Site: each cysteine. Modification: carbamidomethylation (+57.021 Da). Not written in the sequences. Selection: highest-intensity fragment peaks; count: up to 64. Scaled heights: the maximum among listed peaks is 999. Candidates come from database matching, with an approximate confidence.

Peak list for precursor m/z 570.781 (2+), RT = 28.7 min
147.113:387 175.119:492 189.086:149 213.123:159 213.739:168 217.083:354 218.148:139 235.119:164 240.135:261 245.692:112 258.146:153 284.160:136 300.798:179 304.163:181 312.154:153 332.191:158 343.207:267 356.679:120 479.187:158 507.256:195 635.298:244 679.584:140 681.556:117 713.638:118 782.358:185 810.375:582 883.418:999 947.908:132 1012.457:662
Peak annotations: 175.119 is y_1, 304.163 is y_2, 635.298 is y_5, 782.358 is y_6, 883.418 is y_7, 1012.457 is y_8, 258.146 is b_2, 240.135 is b_2-H2O
ID: KETFTTEER - almost certain
Modified residues: none
Elemental formula: C48H77N13O19
Backbone bonds with an ion: 6 of 8
From protein: 2-oxoadipate dehydrogenase complex component E1 (Dhtkd1, Q4KLP0)
Precursor neutral mass: 1139.547 Da
Order taken from the database: T5-E7

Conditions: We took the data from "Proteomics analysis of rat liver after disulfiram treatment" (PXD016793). The sample material stems from Rattus norvegicus. Recorded for this sample: strain: Sprague-Dawley; material: liver; treatment: disulfiram; dose: 100 mg/kg body weight; medium: standard diet; time: 12 weeks. The peptides come from proteins digested with trypsin. The mass spectrometer used was Q Exactive, with HCD as the fragmentation method.